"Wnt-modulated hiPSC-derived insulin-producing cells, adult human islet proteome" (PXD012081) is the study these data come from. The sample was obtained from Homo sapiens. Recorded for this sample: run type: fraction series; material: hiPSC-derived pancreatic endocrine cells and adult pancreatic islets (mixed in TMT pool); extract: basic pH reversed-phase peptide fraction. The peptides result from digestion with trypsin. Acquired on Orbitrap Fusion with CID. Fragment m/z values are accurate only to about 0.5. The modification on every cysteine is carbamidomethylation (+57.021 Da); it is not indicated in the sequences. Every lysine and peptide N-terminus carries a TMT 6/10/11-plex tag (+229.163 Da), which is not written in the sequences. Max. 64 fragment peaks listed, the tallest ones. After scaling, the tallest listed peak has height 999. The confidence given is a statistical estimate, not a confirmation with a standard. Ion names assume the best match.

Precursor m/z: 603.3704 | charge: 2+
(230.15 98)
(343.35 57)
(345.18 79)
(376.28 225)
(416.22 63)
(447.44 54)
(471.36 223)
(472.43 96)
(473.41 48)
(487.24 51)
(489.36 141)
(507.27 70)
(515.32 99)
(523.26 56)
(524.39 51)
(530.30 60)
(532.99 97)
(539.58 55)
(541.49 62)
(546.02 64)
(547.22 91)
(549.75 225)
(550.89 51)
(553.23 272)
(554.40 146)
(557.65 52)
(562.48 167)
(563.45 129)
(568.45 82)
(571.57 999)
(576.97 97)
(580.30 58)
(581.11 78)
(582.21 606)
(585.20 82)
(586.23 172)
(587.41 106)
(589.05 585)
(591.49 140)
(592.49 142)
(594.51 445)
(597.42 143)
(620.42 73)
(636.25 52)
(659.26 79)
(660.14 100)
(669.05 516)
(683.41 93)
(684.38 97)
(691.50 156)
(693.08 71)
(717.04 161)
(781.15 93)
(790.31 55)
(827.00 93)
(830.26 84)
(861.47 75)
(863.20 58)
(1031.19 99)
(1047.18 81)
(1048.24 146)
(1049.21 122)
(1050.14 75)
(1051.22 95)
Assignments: 345.18 [b1], 376.28 [y1], 416.22 [b2], 471.36 [y2-18], 472.43 [y2-18 13C], 487.24 [a3], 489.36 [y2], 515.32 [b3], 586.23 [b4], 594.51 [precursor-18(2+)], 620.42 [y3], 691.50 [y4], 861.47 [y6]
Plausible peptides:
1. DAVAMLK [firm]
Molecular formula: C48[13C]8H98N10[15N]2O14S | Monoisotopic mass: 1204.7255 Da | Error: +0.6 ppm | Share of listed intensity explained: 21% | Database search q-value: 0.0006